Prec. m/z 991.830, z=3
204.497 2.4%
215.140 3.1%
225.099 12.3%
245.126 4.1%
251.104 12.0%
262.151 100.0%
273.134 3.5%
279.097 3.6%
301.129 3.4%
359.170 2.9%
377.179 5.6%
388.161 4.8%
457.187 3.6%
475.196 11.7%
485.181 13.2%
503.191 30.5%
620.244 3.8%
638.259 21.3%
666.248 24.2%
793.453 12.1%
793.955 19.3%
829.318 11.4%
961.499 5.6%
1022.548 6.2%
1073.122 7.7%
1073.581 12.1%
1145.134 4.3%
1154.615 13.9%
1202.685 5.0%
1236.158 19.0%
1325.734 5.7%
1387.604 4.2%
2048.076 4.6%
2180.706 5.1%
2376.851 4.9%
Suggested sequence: DYSHYYTTIQDLRDKILGATIEN(deam)SR - 90%
Modifications: deamidation on N23
Molecular formula: C130H201N35O45
Calculated monoisotopic mass: 2972.4516 Da
Intensity explained: 84%
From protein: Keratin, type I cytoskeletal 19 (KRT19, P08727)
Residues: 126-150
Organism: Homo sapiens
Peak identities: 215.140: internal-TI, 225.099: internal-SH, 245.126: y2-17, 251.104: a2, 262.151: y2, 273.134: internal-HY-28, 279.097: b2, 301.129: internal-HY, 359.170: y3-18, 377.179: y3, 388.161: internal-YSH, 475.196: a4, 485.181: b4-18, 503.191: b4, 638.259: a5, 666.248: b5, 793.955: y14^2, 829.318: b6, 961.499: y9, 1022.548: y18^2, 1154.615: y20^2, 1202.685: y11, 1236.158: y21^2, 1387.604: b11

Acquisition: Sample species: Homo sapiens. Recorded for this sample: material: colon mucosa biopsy (sigmoid); clinical group: healthy control; method: nanoLC C18, Q Exactive Plus, positive DDA, label-free. Proteolytic enzyme: trypsin. The experiment used HCD for fragmentation.